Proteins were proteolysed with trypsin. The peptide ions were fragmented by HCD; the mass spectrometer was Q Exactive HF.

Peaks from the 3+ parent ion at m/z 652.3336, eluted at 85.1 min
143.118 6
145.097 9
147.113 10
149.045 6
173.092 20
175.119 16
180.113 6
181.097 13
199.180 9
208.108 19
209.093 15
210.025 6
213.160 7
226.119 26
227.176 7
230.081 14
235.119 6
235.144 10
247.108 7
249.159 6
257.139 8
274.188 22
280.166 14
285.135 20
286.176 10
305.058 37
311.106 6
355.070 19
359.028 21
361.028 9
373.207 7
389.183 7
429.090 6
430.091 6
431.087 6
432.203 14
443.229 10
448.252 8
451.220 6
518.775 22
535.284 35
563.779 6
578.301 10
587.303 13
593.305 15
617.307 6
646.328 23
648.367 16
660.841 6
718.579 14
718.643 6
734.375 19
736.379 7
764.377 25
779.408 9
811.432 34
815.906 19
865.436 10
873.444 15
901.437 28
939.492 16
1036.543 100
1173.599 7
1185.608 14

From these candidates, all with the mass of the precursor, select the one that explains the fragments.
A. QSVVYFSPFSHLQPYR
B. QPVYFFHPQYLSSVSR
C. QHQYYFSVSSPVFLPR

B - QPVYFFHPQYLSSVSR. A count of matched b and y ions gives 1 for A, 15 for B and 1 for C.

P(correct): 99%
Peak labels: 175.12 y1+, 448.25 y4+, 535.28 y5+, 648.37 y6+, 811.43 y7+, 939.49 y8+, 1036.54 y9+, 518.78 y9++, 1173.60 y10+, 587.30 y10++, 660.84 y11++, 734.38 y12++, 815.91 y13++, 865.44 y14++, 226.12 b2+, 578.30 y10-H2O++, 208.11 b2-H2O+, 209.09 b2-NH3+, 617.31 b5-H2O+, 764.38 b6-H2O+, 901.44 b7-H2O+, 451.22 b7-H2O++, 563.78 b9-H2O++, 646.33 prec-H2O+++, 235.12 int HP, 257.14 int FH-CO, 285.14 int FH, 389.18 int PQY, 432.20 int FFH